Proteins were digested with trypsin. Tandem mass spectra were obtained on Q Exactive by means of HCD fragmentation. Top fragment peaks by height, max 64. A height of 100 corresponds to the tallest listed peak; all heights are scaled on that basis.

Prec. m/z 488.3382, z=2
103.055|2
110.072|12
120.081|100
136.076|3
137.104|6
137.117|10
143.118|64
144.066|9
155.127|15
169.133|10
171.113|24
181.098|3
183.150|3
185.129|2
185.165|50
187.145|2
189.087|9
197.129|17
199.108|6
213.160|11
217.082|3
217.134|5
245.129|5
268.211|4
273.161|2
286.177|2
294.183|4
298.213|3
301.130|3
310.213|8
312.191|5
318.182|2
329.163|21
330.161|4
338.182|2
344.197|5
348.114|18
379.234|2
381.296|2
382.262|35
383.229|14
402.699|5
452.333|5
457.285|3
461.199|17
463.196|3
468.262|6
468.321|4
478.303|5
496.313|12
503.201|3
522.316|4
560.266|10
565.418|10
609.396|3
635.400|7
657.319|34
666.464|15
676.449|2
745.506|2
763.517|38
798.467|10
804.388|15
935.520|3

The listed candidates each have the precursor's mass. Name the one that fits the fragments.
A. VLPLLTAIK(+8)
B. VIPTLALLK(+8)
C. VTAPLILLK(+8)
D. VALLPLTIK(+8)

B, sequence VIPTLALLK(+8). Ion matches (b and y): 7 for A, 10 for B, 3 for C and 3 for D.

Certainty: 0.99
Annotation: 155.127 y1, 268.211 y2, 381.296 y3, 452.333 y4, 565.418 y5, 666.464 y6, 763.517 y7, 382.262 y7++, 213.160 b2, 310.213 b3, 137.117 y1-H2O, 745.506 y7-H2O, 185.165 a2, 286.177 int. TLA, 294.183 int. IPT-H2O, 298.213 int. LAL, 312.191 int. IPT, 383.229 int. PTLA, 496.313 int. PTLAL, 609.396 int. PTLALL